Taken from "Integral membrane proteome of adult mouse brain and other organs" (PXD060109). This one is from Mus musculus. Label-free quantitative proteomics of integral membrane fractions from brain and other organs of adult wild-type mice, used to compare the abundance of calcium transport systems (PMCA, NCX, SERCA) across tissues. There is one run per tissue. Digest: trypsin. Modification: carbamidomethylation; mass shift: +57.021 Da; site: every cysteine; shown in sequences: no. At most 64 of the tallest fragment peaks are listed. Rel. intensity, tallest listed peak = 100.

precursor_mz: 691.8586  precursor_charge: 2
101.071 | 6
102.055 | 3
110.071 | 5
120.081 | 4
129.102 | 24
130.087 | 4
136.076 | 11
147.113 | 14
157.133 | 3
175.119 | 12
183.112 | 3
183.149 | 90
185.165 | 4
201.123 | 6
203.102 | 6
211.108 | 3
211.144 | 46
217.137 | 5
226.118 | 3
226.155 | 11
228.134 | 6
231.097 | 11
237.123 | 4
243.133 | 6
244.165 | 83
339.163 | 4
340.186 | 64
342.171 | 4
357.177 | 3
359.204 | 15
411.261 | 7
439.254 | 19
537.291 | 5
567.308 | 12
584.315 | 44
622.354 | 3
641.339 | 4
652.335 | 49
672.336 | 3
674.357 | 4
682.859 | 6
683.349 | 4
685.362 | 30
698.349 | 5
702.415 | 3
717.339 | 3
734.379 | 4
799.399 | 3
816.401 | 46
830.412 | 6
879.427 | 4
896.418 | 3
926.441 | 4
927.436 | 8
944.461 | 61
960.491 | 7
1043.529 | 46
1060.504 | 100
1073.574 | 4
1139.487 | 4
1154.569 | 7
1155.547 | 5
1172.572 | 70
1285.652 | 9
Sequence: PIEVQMTPQPSR
Estimated confidence: almost certain, 99%
Mods: none | Chemical formula: C59H99N17O19S | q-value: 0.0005
Peaks accounted for:
175.12: y1
359.20: y3
584.32: y5
685.36: y6
816.40: y7
944.46: y8
1043.53: y9
1172.57: y10
1285.65: y11
211.14: b2
340.19: b3
439.25: b4
567.31: b5
698.35: b6
799.40: b7
926.44: y8-H2O
927.44: y8-NH3
1154.57: y10-H2O
1155.55: y10-NH3
879.43: b8-NH3
183.15: a2
411.26: a4
683.35: prec-NH3++
226.12: int(PQ)
228.13: int(VQ)
243.13: int(IE)
357.18: int(EVQ)
101.07: imm Q
102.06: imm E